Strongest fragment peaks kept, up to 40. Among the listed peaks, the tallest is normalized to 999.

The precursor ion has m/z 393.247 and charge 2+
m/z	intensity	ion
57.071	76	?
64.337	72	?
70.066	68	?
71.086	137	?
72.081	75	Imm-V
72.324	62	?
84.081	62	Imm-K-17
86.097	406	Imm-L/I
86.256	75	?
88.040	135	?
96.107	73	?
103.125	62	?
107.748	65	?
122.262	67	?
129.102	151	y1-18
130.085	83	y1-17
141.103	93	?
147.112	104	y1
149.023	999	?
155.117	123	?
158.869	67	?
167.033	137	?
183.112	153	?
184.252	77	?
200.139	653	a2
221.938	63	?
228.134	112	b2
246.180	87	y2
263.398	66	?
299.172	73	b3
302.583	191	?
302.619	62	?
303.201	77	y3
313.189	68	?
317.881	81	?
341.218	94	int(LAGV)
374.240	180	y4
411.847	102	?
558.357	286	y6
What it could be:
1. NIALAGVK [99%]
Mods: none; Backbone bonds with an ion: 6 of 7; Precursor neutral mass: 784.479 Da; Stretches of unproven order: N1-I2

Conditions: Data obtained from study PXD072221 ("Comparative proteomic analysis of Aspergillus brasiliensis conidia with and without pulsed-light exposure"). Organism(s): Aspergillus brasiliensis CBS 101740. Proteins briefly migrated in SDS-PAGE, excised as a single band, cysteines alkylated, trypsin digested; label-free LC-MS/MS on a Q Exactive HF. The proteins were cleaved with trypsin. Spectrometer: Q Exactive HF.